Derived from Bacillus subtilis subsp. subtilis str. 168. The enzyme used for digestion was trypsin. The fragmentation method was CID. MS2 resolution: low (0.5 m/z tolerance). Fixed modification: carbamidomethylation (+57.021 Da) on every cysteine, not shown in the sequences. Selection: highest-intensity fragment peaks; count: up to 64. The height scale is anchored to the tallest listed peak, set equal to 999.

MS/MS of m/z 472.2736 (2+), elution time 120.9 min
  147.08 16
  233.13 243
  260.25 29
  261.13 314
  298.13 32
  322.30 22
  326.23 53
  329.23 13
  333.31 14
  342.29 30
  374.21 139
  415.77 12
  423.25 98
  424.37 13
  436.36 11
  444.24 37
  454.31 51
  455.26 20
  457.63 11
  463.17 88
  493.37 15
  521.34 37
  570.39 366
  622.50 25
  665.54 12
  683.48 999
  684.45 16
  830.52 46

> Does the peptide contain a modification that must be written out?
None.

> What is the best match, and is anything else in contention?
LFLFTFR
Match probability: 99%

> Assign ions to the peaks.
683.48 (y5), 570.39 (y4), 261.13 (b2), 233.13 (a2), 374.21 (b3), 423.25 (y3), 463.17 (precursor-H2O++), 830.52 (y6), 521.34 (b4), 342.29 (y5++), 622.50 (b5), 322.30 (y2), 684.45 (y5 isotope), 424.37 (y3 isotope)

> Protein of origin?
3-dehydroquinate dehydratase (aroD, P35146), residues 76 to 82.